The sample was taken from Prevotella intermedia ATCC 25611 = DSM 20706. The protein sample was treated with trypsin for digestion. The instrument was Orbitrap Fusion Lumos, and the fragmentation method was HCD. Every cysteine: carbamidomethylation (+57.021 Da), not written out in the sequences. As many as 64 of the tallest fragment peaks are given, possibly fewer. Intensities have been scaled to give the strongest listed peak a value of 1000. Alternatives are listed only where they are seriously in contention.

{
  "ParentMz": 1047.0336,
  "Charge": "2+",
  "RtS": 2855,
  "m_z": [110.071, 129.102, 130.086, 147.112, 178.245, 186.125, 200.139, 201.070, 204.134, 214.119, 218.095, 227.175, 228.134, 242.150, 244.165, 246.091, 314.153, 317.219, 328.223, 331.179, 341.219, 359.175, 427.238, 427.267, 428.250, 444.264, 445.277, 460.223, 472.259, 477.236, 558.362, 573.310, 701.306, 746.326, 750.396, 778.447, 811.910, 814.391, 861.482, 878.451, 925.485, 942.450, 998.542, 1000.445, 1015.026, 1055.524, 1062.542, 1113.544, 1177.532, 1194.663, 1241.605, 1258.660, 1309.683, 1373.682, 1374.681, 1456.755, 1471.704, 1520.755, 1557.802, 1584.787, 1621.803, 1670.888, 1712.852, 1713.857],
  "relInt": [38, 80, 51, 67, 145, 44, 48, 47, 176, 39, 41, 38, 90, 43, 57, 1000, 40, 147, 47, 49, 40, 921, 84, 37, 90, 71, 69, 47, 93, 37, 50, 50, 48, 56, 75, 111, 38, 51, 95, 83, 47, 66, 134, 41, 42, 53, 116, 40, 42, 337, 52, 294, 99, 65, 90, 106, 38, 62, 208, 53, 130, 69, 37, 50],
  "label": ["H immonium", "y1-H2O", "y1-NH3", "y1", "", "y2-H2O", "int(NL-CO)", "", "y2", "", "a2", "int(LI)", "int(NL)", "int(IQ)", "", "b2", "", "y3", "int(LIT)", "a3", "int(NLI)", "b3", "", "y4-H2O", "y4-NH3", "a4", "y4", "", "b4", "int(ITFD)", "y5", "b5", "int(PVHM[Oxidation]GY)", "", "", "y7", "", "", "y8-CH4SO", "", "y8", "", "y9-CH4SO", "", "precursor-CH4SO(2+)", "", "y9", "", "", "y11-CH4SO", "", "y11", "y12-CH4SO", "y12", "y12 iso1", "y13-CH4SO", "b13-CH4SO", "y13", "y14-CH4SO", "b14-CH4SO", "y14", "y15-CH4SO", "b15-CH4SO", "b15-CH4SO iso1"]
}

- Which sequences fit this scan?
  1. MNLITFDPVHM[Oxidation]GYIQLGK: firm, 99%

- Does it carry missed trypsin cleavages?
  No missed cleavages.

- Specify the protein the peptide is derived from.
  Flavin oxidoreductase (CTM50_00415, A0A2D3N8F6), residues 157 to 174; number of other genes with the same peptide: 12.